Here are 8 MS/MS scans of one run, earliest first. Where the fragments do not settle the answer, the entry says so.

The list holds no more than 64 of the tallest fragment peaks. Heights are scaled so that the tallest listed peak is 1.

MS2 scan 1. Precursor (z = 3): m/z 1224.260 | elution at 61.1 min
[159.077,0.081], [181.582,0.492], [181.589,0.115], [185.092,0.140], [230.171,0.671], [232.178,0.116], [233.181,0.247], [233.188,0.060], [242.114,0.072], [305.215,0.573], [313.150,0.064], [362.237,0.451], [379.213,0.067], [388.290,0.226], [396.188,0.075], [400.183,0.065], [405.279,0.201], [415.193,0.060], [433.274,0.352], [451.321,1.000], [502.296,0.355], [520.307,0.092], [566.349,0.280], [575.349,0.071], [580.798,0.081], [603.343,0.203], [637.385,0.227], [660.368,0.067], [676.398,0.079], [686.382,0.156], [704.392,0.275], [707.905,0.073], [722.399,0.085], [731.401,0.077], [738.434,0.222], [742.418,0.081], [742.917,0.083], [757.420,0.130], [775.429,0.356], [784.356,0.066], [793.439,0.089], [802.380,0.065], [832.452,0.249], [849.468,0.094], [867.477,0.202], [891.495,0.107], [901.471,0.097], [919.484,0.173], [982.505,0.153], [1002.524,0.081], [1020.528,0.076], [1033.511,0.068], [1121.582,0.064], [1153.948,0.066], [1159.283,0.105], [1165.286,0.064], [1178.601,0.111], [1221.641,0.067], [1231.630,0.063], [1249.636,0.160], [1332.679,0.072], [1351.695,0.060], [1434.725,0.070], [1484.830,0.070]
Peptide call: (tmtpro)-GASTTAGS(ph)TTGATTGANAVQS(ph)K(tmtpro)DETADK(tmtpro) [about even]; alternatively (tmtpro)-GAS(ph)TTAGSTTGATTGANAVQS(ph)K(tmtpro)DETADK(tmtpro) [less likely]; alternatively (tmtpro)-GAST(ph)TAGSTTGATTGANAVQS(ph)K(tmtpro)DETADK(tmtpro) [less likely]; alternatively (tmtpro)-GASTT(ph)AGSTTGATTGANAVQS(ph)K(tmtpro)DETADK(tmtpro) [less likely]
Too few site-determining ions to place the modification firmly.
Fragment annotation for the leading candidate: y1 +K(tmtpro) 451.321 | y2 +D 566.349 | y3 +A 637.385 | y4 +T 738.434 | y5 +E 867.477 | y6 +D 982.505 | y7²⁺ +K(tmtpro) 707.905 | b1 +(tmtpro)-G 362.237 | b2 +A 433.274 | b3 +S 520.307 | b5 +TT 722.399 | b6 +A 793.439 | y5-H2O 849.468 | y8-H3PO4²⁺ 742.418 | y11-H3PO4²⁺ 891.495 | b3-H2O 502.296 | b4-H2O 603.343 | b5-H2O 704.392 | b6-H2O 775.429 | b7-H2O 832.452 | b8-H3PO4 919.484 | b9-H3PO4 1020.528 | b10-H3PO4 1121.582 | b11-H3PO4 1178.601 | b12-H3PO4 1249.636 | a2 405.279 | AS internal 159.077 | tag ion 305.215 | y8-H3PO4²⁺ iso1 742.917

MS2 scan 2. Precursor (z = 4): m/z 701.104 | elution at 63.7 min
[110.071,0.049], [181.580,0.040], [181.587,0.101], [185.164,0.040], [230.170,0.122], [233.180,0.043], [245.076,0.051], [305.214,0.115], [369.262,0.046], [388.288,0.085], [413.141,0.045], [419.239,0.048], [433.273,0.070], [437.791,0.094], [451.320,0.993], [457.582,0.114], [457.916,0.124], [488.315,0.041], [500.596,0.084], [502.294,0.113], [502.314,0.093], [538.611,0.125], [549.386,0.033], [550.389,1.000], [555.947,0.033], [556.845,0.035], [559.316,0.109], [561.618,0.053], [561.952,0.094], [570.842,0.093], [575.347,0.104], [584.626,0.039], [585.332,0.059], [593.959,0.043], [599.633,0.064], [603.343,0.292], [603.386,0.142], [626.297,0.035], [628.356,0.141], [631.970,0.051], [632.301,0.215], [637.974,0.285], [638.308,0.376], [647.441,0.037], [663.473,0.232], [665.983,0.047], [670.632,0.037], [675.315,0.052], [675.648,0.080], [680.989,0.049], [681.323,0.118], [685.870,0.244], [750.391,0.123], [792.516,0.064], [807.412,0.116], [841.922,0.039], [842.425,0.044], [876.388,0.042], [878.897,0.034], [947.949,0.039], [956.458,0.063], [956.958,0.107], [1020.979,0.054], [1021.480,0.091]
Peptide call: (tmtpro)-K(tmtpro)HEHDDENS(ph)NDEIVK(tmtpro) [almost certain]
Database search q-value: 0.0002 | Stretches of unproven order: S9-D11
Fragment annotation: y1 +K(tmtpro) 451.320 | y2 +V 550.389 | y3 +I 663.473 | y4 +E 792.516 | b1²⁺ +(tmtpro)-K(tmtpro) 369.262 | b2²⁺ +H 437.791 | b3²⁺ +E 502.314 | b4²⁺ +H 570.842 | b5²⁺ +D 628.356 | b5³⁺ 419.239 | b6²⁺ +D 685.870 | b6³⁺ 457.582 | b7²⁺ +E 750.391 | b7³⁺ 500.596 | b8²⁺ +N 807.412 | b8³⁺ 538.611 | b11³⁺ +S(ph)ND 670.632 | y6-H2O²⁺ 502.294 | b9-H3PO4²⁺ 841.922 | b11-H3PO4²⁺ 956.458 | b12-H3PO4²⁺ 1020.979 | DE internal 245.076 | Imm-H 110.071 | tag ion 305.214 | b6³⁺ iso1 457.916 | b9-H3PO4²⁺ iso1 842.425 | b11-H3PO4²⁺ iso1 956.958 | b12-H3PO4²⁺ iso1 1021.480

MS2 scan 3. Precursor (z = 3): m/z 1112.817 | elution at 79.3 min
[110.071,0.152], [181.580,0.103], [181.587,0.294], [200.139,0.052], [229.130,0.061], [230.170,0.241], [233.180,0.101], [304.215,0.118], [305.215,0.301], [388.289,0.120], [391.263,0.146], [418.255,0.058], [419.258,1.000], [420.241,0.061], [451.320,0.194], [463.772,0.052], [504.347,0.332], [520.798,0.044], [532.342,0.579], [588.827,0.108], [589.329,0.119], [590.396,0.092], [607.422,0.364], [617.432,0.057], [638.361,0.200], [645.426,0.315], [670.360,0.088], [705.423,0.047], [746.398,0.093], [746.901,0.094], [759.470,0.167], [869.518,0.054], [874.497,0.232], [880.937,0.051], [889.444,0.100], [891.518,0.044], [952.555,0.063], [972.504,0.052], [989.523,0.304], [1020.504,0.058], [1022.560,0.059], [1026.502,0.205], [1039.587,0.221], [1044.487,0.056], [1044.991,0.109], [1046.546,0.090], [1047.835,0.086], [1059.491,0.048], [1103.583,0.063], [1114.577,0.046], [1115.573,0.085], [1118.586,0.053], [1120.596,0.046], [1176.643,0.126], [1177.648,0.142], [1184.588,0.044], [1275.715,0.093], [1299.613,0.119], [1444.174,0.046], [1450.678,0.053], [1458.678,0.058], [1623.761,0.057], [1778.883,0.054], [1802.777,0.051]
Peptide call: (tmtpro)-NILNDDGS(ph)S(ph)DGNDTDVHSM(ox)FDRK(tmtpro) [highly likely]; alternatively (tmtpro)-NILNDDGS(ph)SDGNDT(ph)DVHSM(ox)FDRK(tmtpro) [less likely]; alternatively (tmtpro)-NILNDDGSS(ph)DGNDT(ph)DVHSM(ox)FDRK(tmtpro) [less likely]
Too few site-determining ions to place the modification firmly.
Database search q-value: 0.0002 | Stretches of unproven order: S8-D15, V16-H17, S18-M19, F20-D21
Fragment annotation for the leading candidate: y1 +K(tmtpro) 451.320 | y2 +R 607.422 | y2²⁺ 304.215 | y4 +FD 869.518 | y6 +SM(ox) 1103.583 | y8²⁺ +VH 670.360 | b1 +(tmtpro)-N 419.258 | b2 +I 532.342 | b3 +L 645.426 | b4 +N 759.470 | b5 +D 874.497 | b6 +D 989.523 | b7 +G 1046.546 | y2-NH3 590.396 | y3-NH3 705.423 | y5-CH4SO 952.555 | y6-CH4SO 1039.587 | y7-CH4SO 1176.643 | y8-CH4SO 1275.715 | y8-CH4SO²⁺ 638.361 | b6-NH3 972.504 | b8-H3PO4 1115.573 | a1 391.263 | a2 504.347 | a3 617.432 | Imm-H 110.071 | tag ion 305.215 | y7-CH4SO iso1 1177.648

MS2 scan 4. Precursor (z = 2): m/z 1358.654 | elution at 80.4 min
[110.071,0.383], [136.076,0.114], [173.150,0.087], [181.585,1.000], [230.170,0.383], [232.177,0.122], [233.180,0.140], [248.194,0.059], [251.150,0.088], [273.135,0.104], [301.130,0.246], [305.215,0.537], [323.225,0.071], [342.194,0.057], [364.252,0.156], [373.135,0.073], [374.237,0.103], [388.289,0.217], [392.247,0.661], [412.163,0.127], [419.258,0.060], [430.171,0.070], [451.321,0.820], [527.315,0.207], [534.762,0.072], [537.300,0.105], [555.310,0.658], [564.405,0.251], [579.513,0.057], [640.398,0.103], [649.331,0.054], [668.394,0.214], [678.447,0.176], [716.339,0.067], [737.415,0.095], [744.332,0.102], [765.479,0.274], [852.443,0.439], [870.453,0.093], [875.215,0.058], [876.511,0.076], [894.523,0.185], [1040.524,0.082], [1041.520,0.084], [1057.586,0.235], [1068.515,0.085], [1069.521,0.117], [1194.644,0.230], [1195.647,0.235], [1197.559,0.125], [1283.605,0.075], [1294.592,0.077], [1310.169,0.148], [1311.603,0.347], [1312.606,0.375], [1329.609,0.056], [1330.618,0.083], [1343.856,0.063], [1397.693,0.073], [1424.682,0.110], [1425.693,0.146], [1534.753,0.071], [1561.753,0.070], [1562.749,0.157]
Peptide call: (tmtpro)-SYISDS(ph)EENIHYESNIK(tmtpro) [more likely than not]; alternatively (tmtpro)-SYIS(ph)DSEENIHYESNIK(tmtpro) [less likely]
Too few site-determining ions to place the modification firmly.
Fragment annotation for the leading candidate: y1 +K(tmtpro) 451.321 | y2 +I 564.405 | y3 +N 678.447 | y4 +S 765.479 | y5 +E 894.523 | y6 +Y 1057.586 | y7 +H 1194.644 | b1 +(tmtpro)-S 392.247 | b2 +Y 555.310 | b3 +I 668.394 | b5 +SD 870.453 | y5-H2O 876.511 | b2-H2O 537.300 | b4-H2O 737.415 | b5-H2O 852.443 | b7-H3PO4 1068.515 | b8-H3PO4 1197.559 | b9-H3PO4 1311.603 | b10-H3PO4 1424.682 | b11-H3PO4 1561.753 | a1 364.252 | a2 527.315 | a3 640.398 | IH internal 251.150 | HY-CO internal 273.135 | HY internal 301.130 | EEN internal 373.135 | HYE-H2O internal 412.163 | HYE internal 430.171 | Imm-H 110.071 | Imm-Y 136.076 | tag ion 305.215 | y7 iso1 1195.647 | b9-H3PO4 iso1 1312.606 | b10-H3PO4 iso1 1425.693

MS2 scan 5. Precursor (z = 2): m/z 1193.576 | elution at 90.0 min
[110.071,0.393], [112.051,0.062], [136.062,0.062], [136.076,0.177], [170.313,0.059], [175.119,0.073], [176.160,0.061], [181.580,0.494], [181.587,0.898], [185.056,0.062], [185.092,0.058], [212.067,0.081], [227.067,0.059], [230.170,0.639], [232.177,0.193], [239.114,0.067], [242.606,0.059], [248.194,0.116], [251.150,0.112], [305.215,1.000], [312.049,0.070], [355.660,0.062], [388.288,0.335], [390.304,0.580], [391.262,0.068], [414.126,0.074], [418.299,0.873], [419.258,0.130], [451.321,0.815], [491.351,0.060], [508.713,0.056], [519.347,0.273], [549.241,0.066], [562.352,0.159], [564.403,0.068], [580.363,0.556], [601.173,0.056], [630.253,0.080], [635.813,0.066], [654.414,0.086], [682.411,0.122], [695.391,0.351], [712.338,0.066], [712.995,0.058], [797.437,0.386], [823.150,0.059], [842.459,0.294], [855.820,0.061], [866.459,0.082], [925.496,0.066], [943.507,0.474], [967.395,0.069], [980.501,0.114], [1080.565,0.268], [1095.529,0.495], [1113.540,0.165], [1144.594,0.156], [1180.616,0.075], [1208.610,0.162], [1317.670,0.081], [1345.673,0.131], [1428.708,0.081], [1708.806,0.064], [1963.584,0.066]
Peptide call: (tmtpro)-ITYDS(ph)NDLHTFDEK(tmtpro) [almost certain]
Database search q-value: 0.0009 | Stretches of unproven order: S5-L8
Fragment annotation: y1 +K(tmtpro) 451.321 | y2 +E 580.363 | y3 +D 695.391 | y4 +F 842.459 | y5 +T 943.507 | y6 +H 1080.565 | b1 +(tmtpro)-I 418.299 | b2 +T 519.347 | b3 +Y 682.411 | b4 +D 797.437 | y2-H2O 562.352 | y5-H2O 925.496 | b5-H3PO4 866.459 | b6-H3PO4 980.501 | b7-H3PO4 1095.529 | b8-H3PO4 1208.610 | b9-H3PO4 1345.673 | b12-H3PO4 1708.806 | a1 390.304 | a2 491.351 | a3 654.414 | prec-H3PO4²⁺ 1144.594 | HT internal 239.114 | LH internal 251.150 | Imm-H 110.071 | Imm-Y 136.076 | tag ion 305.215

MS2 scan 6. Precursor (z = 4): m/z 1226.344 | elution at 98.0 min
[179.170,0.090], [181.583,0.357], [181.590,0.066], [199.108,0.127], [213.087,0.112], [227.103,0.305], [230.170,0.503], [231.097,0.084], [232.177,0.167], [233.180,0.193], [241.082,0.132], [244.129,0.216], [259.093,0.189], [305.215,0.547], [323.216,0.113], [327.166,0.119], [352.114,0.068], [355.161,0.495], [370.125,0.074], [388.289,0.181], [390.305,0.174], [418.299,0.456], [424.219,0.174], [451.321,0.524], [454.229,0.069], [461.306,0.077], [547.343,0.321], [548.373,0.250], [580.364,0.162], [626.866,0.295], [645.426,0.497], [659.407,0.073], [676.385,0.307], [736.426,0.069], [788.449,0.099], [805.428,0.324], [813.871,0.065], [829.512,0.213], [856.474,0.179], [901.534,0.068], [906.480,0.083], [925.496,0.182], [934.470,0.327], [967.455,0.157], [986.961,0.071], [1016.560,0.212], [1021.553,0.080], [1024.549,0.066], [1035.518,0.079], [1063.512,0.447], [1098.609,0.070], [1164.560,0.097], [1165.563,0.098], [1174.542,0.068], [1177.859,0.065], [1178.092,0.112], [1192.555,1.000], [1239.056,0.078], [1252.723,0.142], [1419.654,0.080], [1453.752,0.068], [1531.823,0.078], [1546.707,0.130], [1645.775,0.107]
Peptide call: (tmtpro)-IEEEEEEPEQVPK(tmtpro)EEIDYAT(ph)QENK(tmtpro)S(ph)FEEK(tmtpro) [about even]; alternatively (tmtpro)-IEEEEEEPEQVPK(tmtpro)EEIDY(ph)ATQENK(tmtpro)S(ph)FEEK(tmtpro) [about even]
Too few site-determining ions to place the modification firmly.
Fragment annotation for the leading candidate: y1 +K(tmtpro) 451.321 | y2 +E 580.364 | y4 +FE 856.474 | b1 +(tmtpro)-I 418.299 | b2 +E 547.343 | b3 +E 676.385 | b4 +E 805.428 | b5 +E 934.470 | b6 +E 1063.512 | b7 +E 1192.555 | b10 +PEQ 1546.707 | b11 +V 1645.775 | y5-H3PO4 925.496 | y7-H3PO4²⁺ 736.426 | b7-H2O 1174.542 | a1 390.305 | a5 906.480 | a6 1035.518 | a7 1164.560 | PEQ internal 355.161 | PEQV internal 454.229 | PK(tmtpro)E internal 659.407 | PK(tmtpro)EE internal 788.449 | PK(tmtpro)EEI internal 901.534 | PK(tmtpro)EEID internal 1016.560 | tag ion 305.215 | a7 iso1 1165.563

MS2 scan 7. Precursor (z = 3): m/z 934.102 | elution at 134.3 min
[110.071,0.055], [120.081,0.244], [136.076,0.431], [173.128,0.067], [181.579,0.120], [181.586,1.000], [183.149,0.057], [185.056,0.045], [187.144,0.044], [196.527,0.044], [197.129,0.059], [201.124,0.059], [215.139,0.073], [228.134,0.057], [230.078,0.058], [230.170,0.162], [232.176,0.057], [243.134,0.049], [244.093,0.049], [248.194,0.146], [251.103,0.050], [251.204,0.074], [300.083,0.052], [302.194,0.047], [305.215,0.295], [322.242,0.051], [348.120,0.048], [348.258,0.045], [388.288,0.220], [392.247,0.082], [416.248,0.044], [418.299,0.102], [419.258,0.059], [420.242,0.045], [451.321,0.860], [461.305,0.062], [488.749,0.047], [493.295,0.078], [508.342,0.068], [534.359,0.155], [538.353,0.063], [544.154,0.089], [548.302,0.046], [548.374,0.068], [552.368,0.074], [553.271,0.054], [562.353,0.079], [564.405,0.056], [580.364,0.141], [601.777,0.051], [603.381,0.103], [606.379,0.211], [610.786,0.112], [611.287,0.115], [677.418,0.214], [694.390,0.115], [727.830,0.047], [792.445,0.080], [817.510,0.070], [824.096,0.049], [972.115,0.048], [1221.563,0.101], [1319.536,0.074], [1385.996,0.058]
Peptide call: (tmtpro)-STLADS(ph)DEDYS(ph)IITLC(cam)TK(tmtpro) [less likely]; alternatively (tmtpro)-STLADS(ph)DEDYSIIT(ph)LC(cam)TK(tmtpro) [less likely]; alternatively (tmtpro)-STLADS(ph)DEDYSIITLC(cam)T(ph)K(tmtpro) [less likely]; alternatively (tmtpro)-STLADS(ph)DEDY(ph)SIITLC(cam)TK(tmtpro) [less likely]
Too few site-determining ions to place the modification firmly.
Fragment annotation for the leading candidate: y1 +K(tmtpro) 451.321 | y2 +T 552.368 | b1 +(tmtpro)-S 392.247 | b2 +T 493.295 | b3 +L 606.379 | b4 +A 677.418 | b5 +D 792.445 | y2-H2O 534.359 | y3-H2O 694.390 | Imm-Y 136.076 | tag ion 305.215

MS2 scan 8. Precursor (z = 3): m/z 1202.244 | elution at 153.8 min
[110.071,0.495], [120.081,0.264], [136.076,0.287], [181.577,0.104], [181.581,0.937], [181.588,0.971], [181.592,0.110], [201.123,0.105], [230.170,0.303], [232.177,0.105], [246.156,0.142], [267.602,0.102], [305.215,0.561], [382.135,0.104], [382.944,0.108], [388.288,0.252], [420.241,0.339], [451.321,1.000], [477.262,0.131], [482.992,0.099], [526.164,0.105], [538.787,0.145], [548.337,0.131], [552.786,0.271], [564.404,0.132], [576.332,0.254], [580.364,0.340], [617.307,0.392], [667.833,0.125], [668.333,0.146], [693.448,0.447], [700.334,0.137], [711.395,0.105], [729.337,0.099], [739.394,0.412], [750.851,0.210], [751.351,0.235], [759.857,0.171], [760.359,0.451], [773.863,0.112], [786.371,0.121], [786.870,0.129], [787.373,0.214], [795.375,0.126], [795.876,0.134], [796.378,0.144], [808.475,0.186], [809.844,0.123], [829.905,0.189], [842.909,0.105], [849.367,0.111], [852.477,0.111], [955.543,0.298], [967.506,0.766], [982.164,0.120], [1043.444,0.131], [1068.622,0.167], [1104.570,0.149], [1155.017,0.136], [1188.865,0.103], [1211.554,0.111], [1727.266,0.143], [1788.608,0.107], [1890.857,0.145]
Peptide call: (tmtpro)-DGVYLDHETS(ph)DALYTDEDLLFDLEK(tmtpro) [highly likely]; alternatively (tmtpro)-DGVYLDHET(ph)SDALYTDEDLLFDLEK(tmtpro) [less likely]
Too few site-determining ions to place the modification firmly.
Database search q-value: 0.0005 | Stretches of unproven order: S10-L19
Fragment annotation for the leading candidate: y1 +K(tmtpro) 451.321 | y2 +E 580.364 | y3 +L 693.448 | y4 +D 808.475 | y5 +F 955.543 | y6 +L 1068.622 | b1 +(tmtpro)-D 420.241 | b2 +G 477.262 | b3 +V 576.332 | b4 +Y 739.394 | b5 +L 852.477 | b6 +D 967.506 | b7 +H 1104.570 | b7²⁺ 552.786 | b8²⁺ +E 617.307 | b9²⁺ +T 667.833 | b11-H3PO4²⁺ 759.857 | b12-H3PO4²⁺ 795.375 | a3 548.337 | DHE internal 382.135 | Imm-H 110.071 | Imm-F 120.081 | Imm-Y 136.076 | tag ion 305.215 | b9²⁺ iso1 668.333 | b12-H3PO4²⁺ iso1 795.876 | b12-H3PO4²⁺ iso2 796.378

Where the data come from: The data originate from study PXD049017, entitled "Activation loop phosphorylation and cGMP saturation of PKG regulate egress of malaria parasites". Sample species: Plasmodium falciparum 3D7. Sample details: strain: 3D7; material: schizonts; treatment: compound 2 for 2 h then washout for 15 min; extract: phosphopeptides (SMOAC TiO2 and Fe-NTA), high pH reversed-phase fraction; tmt mix: PKG-GFP control, pkg T695A and pkg T695E lines (rapamycin treated), 3 biological x 2 technical replicates; fraction: 4. Peptides were produced with trypsin as the protease. Instrument and fragmentation method: Orbitrap Eclipse, HCD.